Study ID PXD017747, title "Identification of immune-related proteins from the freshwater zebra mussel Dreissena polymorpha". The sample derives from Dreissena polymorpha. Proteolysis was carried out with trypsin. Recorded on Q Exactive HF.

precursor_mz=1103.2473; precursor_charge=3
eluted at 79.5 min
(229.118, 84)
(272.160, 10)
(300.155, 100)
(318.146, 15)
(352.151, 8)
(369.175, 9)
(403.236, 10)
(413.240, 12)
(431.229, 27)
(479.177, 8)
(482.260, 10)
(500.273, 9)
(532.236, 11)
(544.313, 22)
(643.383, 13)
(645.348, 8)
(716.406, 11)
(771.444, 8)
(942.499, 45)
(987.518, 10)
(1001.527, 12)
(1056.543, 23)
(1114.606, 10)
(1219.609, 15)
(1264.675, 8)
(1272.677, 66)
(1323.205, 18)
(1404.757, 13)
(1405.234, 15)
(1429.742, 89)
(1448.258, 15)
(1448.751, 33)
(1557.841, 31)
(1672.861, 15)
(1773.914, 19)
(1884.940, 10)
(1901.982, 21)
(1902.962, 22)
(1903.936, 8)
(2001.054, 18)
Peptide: DIALSYTPGYLIVQTDKPLYNPEQTVNVR, very strong
PTMs: none | Calculated mass: 3306.7136 Da | Bond coverage: 16 of 28 | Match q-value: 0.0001 | From protein: Complement component C3 (DPMN_128616, A0A9D4H4B5) | Location: 117-145 | Observed mass: 3306.720 Da
Matched peaks: 229.118 = b2 | 272.160 = a3 | 300.155 = b3 | 318.146 = internal-PGY | 352.151 = internal-SYT | 413.240 = b4 | 431.229 = internal-PGYL | 482.260 = b5-H2O | 500.273 = b5 | 544.313 = internal-PGYLI | 643.383 = internal-PGYLIV | 716.406 = y6 | 942.499 = y8 | 1056.543 = y9 | 1219.609 = y10 | 1272.677 = y22^2 | 1323.205 = y23^2 | 1429.742 = y12 | 1448.258 = y25^2 | 1448.751 = y25^2+i | 1557.841 = y13 | 1672.861 = y14 | 1773.914 = y15 | 1884.940 = y16-NH3 | 1901.982 = y16 | 2001.054 = y17